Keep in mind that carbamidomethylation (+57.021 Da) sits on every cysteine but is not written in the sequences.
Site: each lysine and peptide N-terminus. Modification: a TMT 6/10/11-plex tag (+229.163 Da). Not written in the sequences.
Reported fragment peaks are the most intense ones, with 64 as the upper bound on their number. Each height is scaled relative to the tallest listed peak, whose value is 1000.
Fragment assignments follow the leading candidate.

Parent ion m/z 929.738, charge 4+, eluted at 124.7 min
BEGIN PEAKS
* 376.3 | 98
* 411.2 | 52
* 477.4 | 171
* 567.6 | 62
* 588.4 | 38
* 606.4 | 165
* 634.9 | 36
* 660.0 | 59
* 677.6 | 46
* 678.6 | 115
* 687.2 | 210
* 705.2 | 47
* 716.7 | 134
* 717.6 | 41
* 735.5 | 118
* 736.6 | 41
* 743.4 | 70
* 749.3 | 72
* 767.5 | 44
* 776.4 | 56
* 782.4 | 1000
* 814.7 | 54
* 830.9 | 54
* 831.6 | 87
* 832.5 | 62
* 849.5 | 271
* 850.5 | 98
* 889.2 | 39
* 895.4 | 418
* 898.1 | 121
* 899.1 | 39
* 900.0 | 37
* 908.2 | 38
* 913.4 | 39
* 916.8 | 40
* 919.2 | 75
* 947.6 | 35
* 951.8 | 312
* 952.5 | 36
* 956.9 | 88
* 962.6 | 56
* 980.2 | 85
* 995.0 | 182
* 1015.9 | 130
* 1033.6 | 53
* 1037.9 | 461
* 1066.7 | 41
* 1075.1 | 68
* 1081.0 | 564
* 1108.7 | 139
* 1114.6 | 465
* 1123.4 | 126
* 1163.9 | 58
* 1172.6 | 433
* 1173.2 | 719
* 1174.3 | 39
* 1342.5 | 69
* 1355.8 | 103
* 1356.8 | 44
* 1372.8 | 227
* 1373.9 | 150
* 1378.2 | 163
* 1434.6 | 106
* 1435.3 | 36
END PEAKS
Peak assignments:
y1 +K	376.3
y2 +T	477.4
y3 +Q(+0.98)	606.4
y4 +E	735.5
y5 +N	849.5
y6 +I	962.6
y7 +A	1033.6
y10 +PLE	1372.8
y10++	687.2
y15++	908.2
b6	947.6
b8++ +GE	567.6
b11++ +AGG	660.0
b12++ +I	716.7
b16++	951.8
b17++ +G	980.2
b18++ +A	1015.9
b20++ +TN	1123.4
b21++ +V	1172.6
b21+++	782.4
b24++ +PLE	1342.5
b25++ +A	1378.2
b26++ +I	1434.6
b26+++	956.9
b27+++ +N	995.0
b28+++ +E	1037.9
b29+++ +Q(+0.98)	1081.0
y10-NH3	1355.8
b15++ or b24+++	895.4
y5 M+1	850.5
y10 M+1	1373.9
Top hit: HTHVQDGEAGGITQQIGATNVPLEAINEQ(+0.98)TK (prob. 0.98)
Molecular formula: C153[13C]8H261N43[15N]2O55
Bond coverage: 16 of 30
Protein: Eukaryotic translation initiation factor 5B (EIF5B, O60841)
Location: 653-683
Organism: Homo sapiens
Order not shown by the fragments: H1-D6, G7-E8, A9-G11, T13-I16, T19-N20, P22-E24

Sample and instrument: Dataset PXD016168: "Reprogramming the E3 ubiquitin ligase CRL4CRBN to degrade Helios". Sample from Homo sapiens. Experimental condition: run type: fraction series; strain: Jurkat; material: cells; health: T-cell acute lymphoblastic leukemia cell line; time: 4 hours; tmt channels: vehicle (DMSO) x3, ALV1 1 µM, ALV2 1 µM; fraction: 21. Protease: trypsin. Run on Orbitrap Fusion Lumos, fragmented with CID. Fragment masses are of low resolution, good to about 0.5 m/z.